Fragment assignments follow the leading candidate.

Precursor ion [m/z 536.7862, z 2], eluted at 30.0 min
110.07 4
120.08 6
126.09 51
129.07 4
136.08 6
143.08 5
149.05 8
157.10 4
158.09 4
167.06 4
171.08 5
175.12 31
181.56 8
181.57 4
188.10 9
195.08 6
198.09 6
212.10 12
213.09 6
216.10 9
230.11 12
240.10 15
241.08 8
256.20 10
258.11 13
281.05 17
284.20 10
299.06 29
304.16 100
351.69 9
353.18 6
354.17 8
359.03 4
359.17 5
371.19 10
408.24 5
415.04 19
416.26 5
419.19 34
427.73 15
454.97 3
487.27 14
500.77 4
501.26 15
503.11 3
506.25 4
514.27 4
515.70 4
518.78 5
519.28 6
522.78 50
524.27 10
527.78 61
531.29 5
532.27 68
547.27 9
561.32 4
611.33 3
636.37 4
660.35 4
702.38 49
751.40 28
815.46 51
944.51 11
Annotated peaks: 175.12 is y1 +R, 304.16 is y2 +E, 419.19 is y3 +D, 532.27 is y4 +L, 702.38 is y5 +K(ac), 351.69 is y5²⁺, 815.46 is y6 +L, 408.24 is y6²⁺, 944.51 is y7 +E, 258.11 is b2 +QE, 371.19 is b3 +L, 158.09 is y1-NH3, 514.27 is y4-H2O, 240.10 is b2-H2O, 241.08 is b2-NH3, 353.18 is b3-H2O, 354.17 is b3-NH3, 524.27 is b4-NH3, 636.37 is b5-H2O, 751.40 is b6-H2O, 230.11 is a2, 527.78 is prec-H2O²⁺, 256.20 is int(LK(ac)-CO), 284.20 is int(LK(ac)), 126.09 is imm. K(ac)-NH3
Suggested sequence: QELK(ac)LDER (near certain, 99%)
Mods: acetylation on K4; Chemical formula: C45H77N13O17; Monoisotopic mass: 1071.5560 Da; Error: +1.7 ppm; Matched intensity: 65%; Backbone bonds with an ion: 7 of 7; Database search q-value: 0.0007; Taxon: Saccharomyces cerevisiae; Precursor neutral mass: 1071.558 Da

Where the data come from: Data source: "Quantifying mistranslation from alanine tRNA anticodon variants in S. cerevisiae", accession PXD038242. Biological source: Saccharomyces cerevisiae. Protease: trypsin. Tandem mass spectra were obtained on Orbitrap Eclipse by means of HCD fragmentation.